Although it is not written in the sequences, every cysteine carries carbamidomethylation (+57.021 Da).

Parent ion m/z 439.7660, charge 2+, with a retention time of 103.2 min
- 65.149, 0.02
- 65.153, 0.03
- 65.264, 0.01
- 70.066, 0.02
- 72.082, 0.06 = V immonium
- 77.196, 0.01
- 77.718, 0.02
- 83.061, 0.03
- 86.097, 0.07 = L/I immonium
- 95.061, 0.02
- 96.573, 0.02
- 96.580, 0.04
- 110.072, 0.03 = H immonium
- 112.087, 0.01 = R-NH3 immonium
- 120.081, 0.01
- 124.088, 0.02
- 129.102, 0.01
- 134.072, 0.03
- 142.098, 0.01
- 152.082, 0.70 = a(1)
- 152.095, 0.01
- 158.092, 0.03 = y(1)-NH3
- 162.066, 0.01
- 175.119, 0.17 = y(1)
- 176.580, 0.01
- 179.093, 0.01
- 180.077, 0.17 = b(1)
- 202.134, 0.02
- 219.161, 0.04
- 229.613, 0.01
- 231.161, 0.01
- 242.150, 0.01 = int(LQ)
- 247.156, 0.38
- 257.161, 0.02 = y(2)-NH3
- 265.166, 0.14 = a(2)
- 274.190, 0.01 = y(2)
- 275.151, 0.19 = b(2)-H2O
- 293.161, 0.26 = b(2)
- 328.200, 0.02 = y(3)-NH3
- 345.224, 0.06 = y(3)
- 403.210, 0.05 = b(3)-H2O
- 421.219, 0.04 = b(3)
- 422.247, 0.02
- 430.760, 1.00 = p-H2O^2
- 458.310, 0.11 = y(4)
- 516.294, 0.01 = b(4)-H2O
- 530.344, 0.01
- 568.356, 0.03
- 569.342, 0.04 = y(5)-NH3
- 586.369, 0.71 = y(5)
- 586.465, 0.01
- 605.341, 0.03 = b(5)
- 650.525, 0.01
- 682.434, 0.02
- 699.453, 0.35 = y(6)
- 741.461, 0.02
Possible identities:
1) [Acetyl]-HLQLAVR 90%
Formula: C39H67N13O10
Calculated monoisotopic mass: 877.5134 Da
Share of listed intensity explained: 82%
Bonds covered: 6 of 6
Measured neutral mass: 877.517 Da
Order taken from the database: none

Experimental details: The sample material stems from Caenorhabditis elegans. Proteotranscriptomics study combining RNA sequencing with mass spectrometry proteomics and machine learning quality control to improve gene annotations across many nematode species. Protein extracts from each species were separated by SDS-PAGE and each lane was cut into eight gel slices, which were measured separately. Experimental condition: fraction: gel slice 7. The protease used was trypsin. Which instrument and fragmentation? Q Exactive and HCD.